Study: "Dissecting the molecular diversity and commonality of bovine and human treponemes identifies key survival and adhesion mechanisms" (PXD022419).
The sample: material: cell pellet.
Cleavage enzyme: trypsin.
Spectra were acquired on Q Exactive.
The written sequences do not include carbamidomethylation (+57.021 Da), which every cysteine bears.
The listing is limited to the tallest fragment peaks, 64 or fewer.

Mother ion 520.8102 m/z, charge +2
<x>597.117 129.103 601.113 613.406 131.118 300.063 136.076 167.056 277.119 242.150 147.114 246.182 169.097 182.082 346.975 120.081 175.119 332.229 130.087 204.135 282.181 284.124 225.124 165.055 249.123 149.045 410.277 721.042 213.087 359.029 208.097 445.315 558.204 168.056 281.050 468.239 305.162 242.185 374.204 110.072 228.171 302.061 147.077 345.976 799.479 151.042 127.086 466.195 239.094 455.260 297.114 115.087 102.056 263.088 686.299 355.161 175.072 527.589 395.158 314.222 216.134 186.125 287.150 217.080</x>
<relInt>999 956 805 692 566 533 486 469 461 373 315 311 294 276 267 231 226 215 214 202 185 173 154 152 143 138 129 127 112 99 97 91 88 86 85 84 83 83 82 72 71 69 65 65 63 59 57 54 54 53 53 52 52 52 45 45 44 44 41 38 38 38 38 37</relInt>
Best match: LQADPALKGK
Conf.: confident
Modifications: none
Formula: C46H81N13O14
Theoretical neutral mass: 1039.6026 Da
Matched intensity: 27%
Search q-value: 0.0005
Protein match: Arginine--tRNA ligase (argS, A0AA87TEW0)
Measured neutral mass: 1039.606 Da
Stretches of unproven order: L1-Q2, A3-D4, P5-A6
Peaks accounted for: 147.114 -> y1, 204.135 -> y2, 332.229 -> y3, 445.315 -> y4, 613.406 -> y6, 799.479 -> y8, 242.150 -> b2, 129.103 -> y1-18, 130.087 -> y1-17, 186.125 -> y2-18, 314.222 -> y3-18, 455.260 -> y9-18^2, 225.124 -> b2-17